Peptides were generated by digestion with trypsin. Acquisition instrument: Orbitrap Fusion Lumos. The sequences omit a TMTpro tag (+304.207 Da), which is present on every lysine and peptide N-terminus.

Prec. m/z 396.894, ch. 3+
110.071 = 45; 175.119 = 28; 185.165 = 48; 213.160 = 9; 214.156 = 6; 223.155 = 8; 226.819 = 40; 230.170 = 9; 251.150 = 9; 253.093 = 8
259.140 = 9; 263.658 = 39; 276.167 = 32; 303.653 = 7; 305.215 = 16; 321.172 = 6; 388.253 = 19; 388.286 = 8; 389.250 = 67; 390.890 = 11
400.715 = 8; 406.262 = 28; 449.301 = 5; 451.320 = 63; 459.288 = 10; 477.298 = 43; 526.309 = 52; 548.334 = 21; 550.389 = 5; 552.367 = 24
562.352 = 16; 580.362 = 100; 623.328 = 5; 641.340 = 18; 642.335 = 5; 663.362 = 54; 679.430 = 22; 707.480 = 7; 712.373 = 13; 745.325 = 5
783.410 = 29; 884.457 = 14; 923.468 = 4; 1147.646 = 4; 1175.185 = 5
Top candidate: TAADHLTR
Probability correct: 99%
Mods: only the fixed ones; Molecular formula: C44[13C]7H86N14[15N]2O16; Matched intensity: 57%; Bonds covered: 7 of 7; Observed mass: 1187.660 Da
Fragment annotation:
  110.071 imm(H)
  175.119 y1
  223.155 int. HL-CO
  251.150 int. HL
  253.093 int. DH
  259.140 y2-NH3
  263.658 y4++
  276.167 y2
  305.215 tag ion
  321.172 y5++
  389.250 y3
  390.890 p-H2O+++
  400.715 b5++
  406.262 b1
  449.301 a2
  459.288 b2-H2O
  477.298 b2
  526.309 y4
  548.334 b3
  623.328 y5-H2O
  641.340 y5
  663.362 b4
  712.373 y6
  783.410 y7